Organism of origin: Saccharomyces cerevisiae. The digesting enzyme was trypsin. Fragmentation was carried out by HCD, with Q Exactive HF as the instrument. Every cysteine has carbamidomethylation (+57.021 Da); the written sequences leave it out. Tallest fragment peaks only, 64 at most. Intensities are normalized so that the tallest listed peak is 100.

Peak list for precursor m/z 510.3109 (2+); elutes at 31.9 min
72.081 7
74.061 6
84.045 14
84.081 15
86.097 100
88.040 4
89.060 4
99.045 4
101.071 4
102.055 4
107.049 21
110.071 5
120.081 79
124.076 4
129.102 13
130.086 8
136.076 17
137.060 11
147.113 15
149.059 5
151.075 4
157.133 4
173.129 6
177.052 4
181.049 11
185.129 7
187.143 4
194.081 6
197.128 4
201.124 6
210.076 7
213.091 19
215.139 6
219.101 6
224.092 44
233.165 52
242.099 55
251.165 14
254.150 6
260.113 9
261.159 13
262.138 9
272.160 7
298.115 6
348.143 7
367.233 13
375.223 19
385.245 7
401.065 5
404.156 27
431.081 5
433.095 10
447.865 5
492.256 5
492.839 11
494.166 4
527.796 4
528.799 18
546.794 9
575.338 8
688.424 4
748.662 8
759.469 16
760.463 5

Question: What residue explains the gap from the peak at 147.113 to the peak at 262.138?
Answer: For a gap of 115.025, the match is aspartate (D), with residue mass 115.027.

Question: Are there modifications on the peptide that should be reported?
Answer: No, none to report.

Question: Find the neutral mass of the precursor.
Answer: Neutral mass = 2 × (m/z − 1.00728) = 1018.607 Da.

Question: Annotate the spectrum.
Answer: 147.11 y1, 262.14 y2, 375.22 y3, 575.34 y5, 688.42 y6, 261.16 b2, 129.10 y1-H2O, 130.09 y1-NH3, 233.17 a2, 254.15 internal ALS-H2O, 272.16 internal ALS, 385.25 internal IALS, 84.08 imm K-NH3, 86.10 imm L/I, 88.04 imm D, 120.08 imm F

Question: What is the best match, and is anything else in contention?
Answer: {"FIALSILDK": "confident"}

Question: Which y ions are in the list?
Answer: y1, y2, y3, y5 and y6.

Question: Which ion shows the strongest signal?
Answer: m/z 86.097 represents imm L/I, namely the immonium ion of leucine or isoleucine.